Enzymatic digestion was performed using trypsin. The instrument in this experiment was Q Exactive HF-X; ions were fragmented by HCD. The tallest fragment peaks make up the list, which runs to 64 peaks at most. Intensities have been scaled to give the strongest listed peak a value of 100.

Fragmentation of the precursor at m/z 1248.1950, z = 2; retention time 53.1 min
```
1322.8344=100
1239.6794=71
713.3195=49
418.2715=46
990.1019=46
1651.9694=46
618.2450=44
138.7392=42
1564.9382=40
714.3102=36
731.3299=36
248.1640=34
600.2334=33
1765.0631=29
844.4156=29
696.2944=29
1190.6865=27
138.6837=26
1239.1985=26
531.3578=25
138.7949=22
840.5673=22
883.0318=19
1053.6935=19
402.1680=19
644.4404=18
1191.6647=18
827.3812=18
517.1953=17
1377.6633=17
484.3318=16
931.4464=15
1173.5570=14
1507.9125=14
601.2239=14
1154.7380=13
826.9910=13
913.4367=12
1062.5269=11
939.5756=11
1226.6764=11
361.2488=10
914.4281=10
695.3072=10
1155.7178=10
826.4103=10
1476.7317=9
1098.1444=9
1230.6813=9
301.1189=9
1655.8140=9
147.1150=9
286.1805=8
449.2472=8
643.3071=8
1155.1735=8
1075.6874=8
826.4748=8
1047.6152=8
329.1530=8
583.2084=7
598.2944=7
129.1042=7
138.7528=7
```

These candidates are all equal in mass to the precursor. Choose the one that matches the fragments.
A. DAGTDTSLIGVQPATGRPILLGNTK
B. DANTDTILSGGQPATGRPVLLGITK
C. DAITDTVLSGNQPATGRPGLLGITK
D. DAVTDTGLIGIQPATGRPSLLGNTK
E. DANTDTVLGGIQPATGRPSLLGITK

Candidate B. Count the b and y ions that match: 5 for A, 29 for B, 7 for C, 3 for D and 15 for E.

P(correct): 99%
Peak identities: y13+ (1322.8344), prec-NH3++ (1239.6794), b7-H2O+ (713.3195), y4+ (418.2715), y20++ (990.1019), y17+ (1651.9694), b6+ (618.2450), y16+ (1564.9382), b7-NH3+ (714.3102), b7+ (731.3299), y2+ (248.1640), b6-H2O+ (600.2334), y18+ (1765.0631), b8+ (844.4156), y24++ (1190.6865), prec-H2O++ (1239.1985), y5+ (531.3578), y8+ (840.5673), y18++ (883.0318), y10+ (1053.6935), b4+ (402.1680), y6+ (644.4404), b5+ (517.1953), b9+ (931.4464), b12+ (1173.5570), y15+ (1507.9125), b6-NH3+ (601.2239), y11+ (1154.7380), b9-H2O+ (913.4367), y19++ (939.5756), y3+ (361.2488), b9-NH3+ (914.4281), b8-H2O+ (826.4103), y22++ (1098.1444), b3+ (301.1189), b17+ (1655.8140), y1+ (147.1150), y21++ (1047.6152), y1-H2O+ (129.1042)